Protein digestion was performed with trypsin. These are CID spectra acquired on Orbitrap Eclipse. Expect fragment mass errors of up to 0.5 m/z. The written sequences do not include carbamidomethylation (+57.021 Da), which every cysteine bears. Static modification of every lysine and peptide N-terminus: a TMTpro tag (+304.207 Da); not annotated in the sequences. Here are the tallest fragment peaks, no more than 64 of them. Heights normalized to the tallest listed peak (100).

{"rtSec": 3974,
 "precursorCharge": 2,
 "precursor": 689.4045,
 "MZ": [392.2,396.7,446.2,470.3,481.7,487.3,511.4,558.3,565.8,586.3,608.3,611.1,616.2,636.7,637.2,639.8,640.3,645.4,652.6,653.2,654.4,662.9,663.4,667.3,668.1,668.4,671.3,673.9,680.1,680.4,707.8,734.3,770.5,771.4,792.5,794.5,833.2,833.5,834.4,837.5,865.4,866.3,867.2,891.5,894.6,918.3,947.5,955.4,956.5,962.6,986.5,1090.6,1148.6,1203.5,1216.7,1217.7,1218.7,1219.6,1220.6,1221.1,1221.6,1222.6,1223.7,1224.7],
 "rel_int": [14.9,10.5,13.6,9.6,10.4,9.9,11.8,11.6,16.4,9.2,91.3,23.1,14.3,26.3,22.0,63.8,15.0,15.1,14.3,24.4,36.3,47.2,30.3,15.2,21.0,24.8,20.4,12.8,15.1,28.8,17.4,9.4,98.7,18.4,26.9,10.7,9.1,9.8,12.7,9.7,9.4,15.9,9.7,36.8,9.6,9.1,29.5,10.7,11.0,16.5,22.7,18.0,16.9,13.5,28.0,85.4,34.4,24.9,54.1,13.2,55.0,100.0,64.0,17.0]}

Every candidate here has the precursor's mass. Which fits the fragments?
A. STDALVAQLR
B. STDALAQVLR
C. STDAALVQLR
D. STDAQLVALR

(A)
The number of matched b and y ions is 11 for A, 8 for B, 7 for C and 6 for D.

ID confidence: confident
Matched peaks: b(1) at 392.2, y(4)-NH3 at 470.3, y(4) at 487.3, y(5) at 586.3, b(3) at 608.3, prec-H2O++ at 680.4, y(7) at 770.5, y(7) isotope at 771.4, b(5) at 792.5, b(6) at 891.5, b(7) at 962.6, y(9) at 986.5, b(8) at 1090.6